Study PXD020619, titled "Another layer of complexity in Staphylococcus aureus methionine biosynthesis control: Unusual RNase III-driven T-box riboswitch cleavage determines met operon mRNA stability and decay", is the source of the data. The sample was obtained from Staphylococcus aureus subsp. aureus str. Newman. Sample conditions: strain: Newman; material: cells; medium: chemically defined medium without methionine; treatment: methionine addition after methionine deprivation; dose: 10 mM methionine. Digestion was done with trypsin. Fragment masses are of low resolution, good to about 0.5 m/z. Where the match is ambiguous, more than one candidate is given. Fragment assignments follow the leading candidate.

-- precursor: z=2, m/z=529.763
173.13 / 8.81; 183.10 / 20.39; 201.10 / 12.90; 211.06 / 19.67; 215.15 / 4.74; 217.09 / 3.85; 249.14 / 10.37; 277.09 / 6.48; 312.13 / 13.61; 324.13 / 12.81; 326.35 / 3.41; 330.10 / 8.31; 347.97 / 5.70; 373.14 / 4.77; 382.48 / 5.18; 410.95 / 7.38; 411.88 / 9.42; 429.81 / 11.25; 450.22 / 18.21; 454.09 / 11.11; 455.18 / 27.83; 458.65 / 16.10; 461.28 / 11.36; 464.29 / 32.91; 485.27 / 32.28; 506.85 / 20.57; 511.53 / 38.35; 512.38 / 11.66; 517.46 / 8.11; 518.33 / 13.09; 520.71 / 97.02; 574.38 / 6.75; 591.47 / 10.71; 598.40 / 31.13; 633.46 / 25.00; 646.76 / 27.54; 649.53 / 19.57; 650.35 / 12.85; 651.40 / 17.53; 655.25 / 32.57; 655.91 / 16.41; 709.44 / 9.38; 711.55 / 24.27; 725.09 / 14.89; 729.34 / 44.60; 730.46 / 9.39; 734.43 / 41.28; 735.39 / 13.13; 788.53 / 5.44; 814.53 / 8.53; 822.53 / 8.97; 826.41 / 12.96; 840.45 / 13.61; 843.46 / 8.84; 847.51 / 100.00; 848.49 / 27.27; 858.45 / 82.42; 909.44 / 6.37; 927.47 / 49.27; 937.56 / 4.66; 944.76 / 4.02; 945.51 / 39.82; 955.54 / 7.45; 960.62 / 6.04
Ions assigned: 520.71 precursor-H2O 2+ | 858.45 y7 | 927.47 b8 | 729.34 y6 | 945.51 y8 | 464.29 b8 2+ or y8-H2O 2+ | 485.27 y4 | 598.40 y5 | 183.10 b2-H2O | 312.13 b3-H2O | 840.45 y7-H2O | 826.41 b7 | 201.10 b2 | 461.28 b4 | 429.81 y7 2+ | 730.46 y6 M+1 | 173.13 a2 | 330.10 b3 | 574.38 b5 | 909.44 b8-H2O | 215.15 y2-H2O
Potential peptides: {"LSEMIHDTL": 0.99}
Elemental formula: C45H75N11O16S
Calculated mass: 1057.5114 Da
Matched intensity: 44%
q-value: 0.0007
Protein's organism: Staphylococcus aureus